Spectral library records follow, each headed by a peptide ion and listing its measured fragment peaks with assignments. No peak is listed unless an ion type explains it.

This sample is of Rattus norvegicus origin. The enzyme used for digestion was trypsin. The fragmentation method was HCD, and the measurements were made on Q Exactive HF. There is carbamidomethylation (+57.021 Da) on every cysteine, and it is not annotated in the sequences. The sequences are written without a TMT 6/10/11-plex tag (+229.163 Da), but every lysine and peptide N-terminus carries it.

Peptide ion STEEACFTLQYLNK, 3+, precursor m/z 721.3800
101.072		127 imm Q
102.056		23 imm E
120.081		722 imm F
133.043		353 imm C(cam)
136.076		188 imm Y
187.144		94 internal TL-CO
215.139		79 internal TL
221.128		46 internal FT-CO
230.170		335 cleaved tag
231.113		183 internal FT-H2O
242.150		120 internal LQ
249.123		87 internal FT
264.135		64 internal QY-CO
292.128		29 internal QY
308.109		25 internal CF
343.200		54 internal TLQ
376.276		381 y1
391.144		247 internal CFT-H2O
405.215		44 internal LQY
409.153		42 internal CFT
418.248		25 b2
473.293		79 y2-NH3
490.320		1000 y2
547.298		124 b3
586.377		53 y3-NH3
603.403		772 y3
676.335		350 b4
719.381		40 a5
729.360		35 b5-H2O
747.373		670 b5
766.466		666 y4
877.504		187 y5-NH3
879.408		71 a6
889.391		24 b6-H2O
894.525		322 y5
907.405		634 b6
1007.609		67 y6
1054.473		206 b7
1108.651		38 y7
1127.531		34 a8
1137.512		292 b8-H2O
1155.524		251 b8
1250.604		32 b9-H2O
1396.653		61 b10
Posterior probability: 0.99